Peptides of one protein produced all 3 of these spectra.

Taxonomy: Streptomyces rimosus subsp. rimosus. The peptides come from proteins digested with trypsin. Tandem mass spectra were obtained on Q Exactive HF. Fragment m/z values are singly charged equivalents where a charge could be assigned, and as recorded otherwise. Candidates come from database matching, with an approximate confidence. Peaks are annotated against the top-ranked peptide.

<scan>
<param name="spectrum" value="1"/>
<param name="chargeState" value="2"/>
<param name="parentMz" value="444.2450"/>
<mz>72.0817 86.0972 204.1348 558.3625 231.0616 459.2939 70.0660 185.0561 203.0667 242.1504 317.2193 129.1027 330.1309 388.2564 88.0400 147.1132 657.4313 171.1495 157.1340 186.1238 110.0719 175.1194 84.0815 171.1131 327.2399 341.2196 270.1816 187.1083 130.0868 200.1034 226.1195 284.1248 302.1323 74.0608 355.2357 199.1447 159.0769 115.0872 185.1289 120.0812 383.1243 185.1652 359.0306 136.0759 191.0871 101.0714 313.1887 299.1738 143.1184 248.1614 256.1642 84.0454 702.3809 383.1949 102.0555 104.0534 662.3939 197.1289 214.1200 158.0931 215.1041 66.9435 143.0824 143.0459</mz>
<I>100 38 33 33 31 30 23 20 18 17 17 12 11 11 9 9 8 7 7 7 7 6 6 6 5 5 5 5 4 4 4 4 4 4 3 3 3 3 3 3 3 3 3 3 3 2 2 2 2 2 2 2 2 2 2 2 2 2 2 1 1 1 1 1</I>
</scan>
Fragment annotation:
147.11 → y_1
204.13 → y_2
317.22 → y_3
388.26 → y_4
459.29 → y_5
558.36 → y_6
657.43 → y_7
231.06 → b_2
330.13 → b_3
129.10 → y_1-H2O
130.09 → y_1-NH3
186.12 → y_2-H2O
187.11 → y_2-NH3
88.04 → a_1
203.07 → a_2
302.13 → a_3
115.09 → int AA-CO
143.08 → int AA
143.12 → int VA-CO
157.13 → int AI-CO
171.11 → int VA
171.15 → int VV-CO
185.13 → int AI
199.14 → int VV
215.10 → int DV
242.15 → int VAA
256.16 → int AAI
270.18 → int VVA
313.19 → int AAIG
341.22 → int VVAA
355.24 → int VAAI
72.08 → V immonium
84.08 → K-NH3 immonium
86.10 → L/I immonium
Candidate: DDVVAAIGK (near certain, 99%)

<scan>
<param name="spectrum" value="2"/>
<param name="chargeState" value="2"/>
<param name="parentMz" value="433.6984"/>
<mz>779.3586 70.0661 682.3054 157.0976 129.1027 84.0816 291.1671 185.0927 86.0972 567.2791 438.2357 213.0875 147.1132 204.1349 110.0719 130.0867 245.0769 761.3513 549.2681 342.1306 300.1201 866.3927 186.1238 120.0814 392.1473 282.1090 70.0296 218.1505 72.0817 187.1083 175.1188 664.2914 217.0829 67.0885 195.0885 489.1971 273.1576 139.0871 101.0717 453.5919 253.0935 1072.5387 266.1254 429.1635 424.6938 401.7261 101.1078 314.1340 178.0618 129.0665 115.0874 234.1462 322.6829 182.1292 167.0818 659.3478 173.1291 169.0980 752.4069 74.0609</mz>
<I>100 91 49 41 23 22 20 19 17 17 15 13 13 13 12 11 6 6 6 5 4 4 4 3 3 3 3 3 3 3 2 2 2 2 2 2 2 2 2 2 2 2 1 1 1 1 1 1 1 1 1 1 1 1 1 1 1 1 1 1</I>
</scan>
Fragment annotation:
147.11 → y_1
204.13 → y_2
291.17 → y_3
438.24 → y_4
567.28 → y_5
682.31 → y_6
779.36 → y_7
185.09 → b_2
300.12 → b_3
429.16 → b_4
129.10 → y_1-H2O
130.09 → y_1-NH3
186.12 → y_2-H2O
187.11 → y_2-NH3
273.16 → y_3-H2O
549.27 → y_5-H2O
664.29 → y_6-H2O
761.35 → y_7-H2O
167.08 → b_2-H2O
282.11 → b_3-H2O
157.10 → a_2
424.69 → prec-H2O++
866.39 → prec
213.09 → int PD
217.08 → int DE-CO
245.08 → int DE
342.13 → int PDE
392.15 → int DEF
489.20 → int PDEF
70.07 → P immonium
84.08 → K-NH3 immonium
101.11 → K immonium
120.08 → F immonium
Candidate: SPDEFSGK (near certain, 99%)

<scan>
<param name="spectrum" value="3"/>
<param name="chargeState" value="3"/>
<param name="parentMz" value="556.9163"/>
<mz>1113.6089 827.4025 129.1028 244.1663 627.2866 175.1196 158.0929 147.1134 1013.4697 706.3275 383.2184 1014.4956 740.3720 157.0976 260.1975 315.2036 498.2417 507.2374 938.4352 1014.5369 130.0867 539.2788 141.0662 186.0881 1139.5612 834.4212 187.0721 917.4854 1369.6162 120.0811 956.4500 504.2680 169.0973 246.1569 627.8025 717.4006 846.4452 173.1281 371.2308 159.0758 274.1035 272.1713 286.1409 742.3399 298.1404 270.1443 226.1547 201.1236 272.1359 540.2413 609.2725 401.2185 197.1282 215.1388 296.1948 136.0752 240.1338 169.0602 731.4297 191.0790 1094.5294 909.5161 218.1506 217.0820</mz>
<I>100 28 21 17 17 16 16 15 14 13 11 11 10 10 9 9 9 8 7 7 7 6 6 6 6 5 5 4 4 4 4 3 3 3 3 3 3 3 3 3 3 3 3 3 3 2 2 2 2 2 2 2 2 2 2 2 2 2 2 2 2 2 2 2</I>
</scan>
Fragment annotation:
147.11 → y_1
260.20 → y_2
504.27 → y_4
706.33 → y_6
834.42 → y_7
1139.56 → y_10
627.80 → y_11++
1369.62 → y_12
742.34 → y_13++
186.09 → b_2
129.10 → y_1-H2O
130.09 → y_1-NH3
371.23 → y_3-H2O
169.06 → b_2-NH3
158.09 → a_2
272.14 → a_3
274.10 → int DGT
120.08 → F immonium
Candidate: NANDDGTFKSDDELK (near certain, 99%)

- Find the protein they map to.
  Sulfurtransferase (SRIMR7_16605, A0ABY3Z0J4).

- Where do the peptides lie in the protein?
  DDVVAAIGK (151-159), SPDEFSGK (167-174), NANDDGTFKSDDELK (203-217).

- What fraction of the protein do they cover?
  Coverage 11% (32/281 residues).